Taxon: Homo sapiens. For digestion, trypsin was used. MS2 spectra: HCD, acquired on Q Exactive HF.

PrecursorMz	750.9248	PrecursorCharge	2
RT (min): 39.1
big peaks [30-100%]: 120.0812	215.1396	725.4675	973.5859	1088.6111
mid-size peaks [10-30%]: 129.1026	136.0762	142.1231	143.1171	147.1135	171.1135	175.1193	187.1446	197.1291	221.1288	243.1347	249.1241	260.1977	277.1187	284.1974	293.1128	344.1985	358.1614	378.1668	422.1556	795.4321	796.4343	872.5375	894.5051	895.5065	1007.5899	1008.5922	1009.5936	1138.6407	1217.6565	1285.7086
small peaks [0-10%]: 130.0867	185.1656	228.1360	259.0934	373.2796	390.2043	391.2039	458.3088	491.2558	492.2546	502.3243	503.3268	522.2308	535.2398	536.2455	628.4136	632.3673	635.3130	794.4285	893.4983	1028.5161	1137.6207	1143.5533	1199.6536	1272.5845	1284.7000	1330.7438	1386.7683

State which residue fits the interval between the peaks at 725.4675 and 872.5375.
The two peaks differ by 147.0700; this matches phenylalanine (F), residue mass 147.0684.

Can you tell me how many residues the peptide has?
Peptide length = 14 residues.

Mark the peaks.
175.1193 = y1, 458.3088 = y4, 628.4136 = y6, 725.4675 = y7, 872.5375 = y8, 973.5859 = y9, 1088.6111 = y10, 1217.6565 = y11, 1330.7438 = y12, 171.1135 = b2, 284.1974 = b3, 1199.6536 = y11-H2O, 143.1171 = a2, 358.1614 = internal-LED, 120.0812 = imm. F

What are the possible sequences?
* GLLEDTFPGLLGLR: 99%

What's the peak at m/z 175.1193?
You are looking at y1 at m/z 175.1193, which corresponds to the last residue (R), charge 1+.

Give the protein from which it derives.
Insulin-like growth factor-binding protein complex acid labile subunit (IGFALS, P35858), residues 280 to 293.

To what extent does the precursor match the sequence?
The theoretical m/z is 750.9247, which gives an error of +0.2 ppm.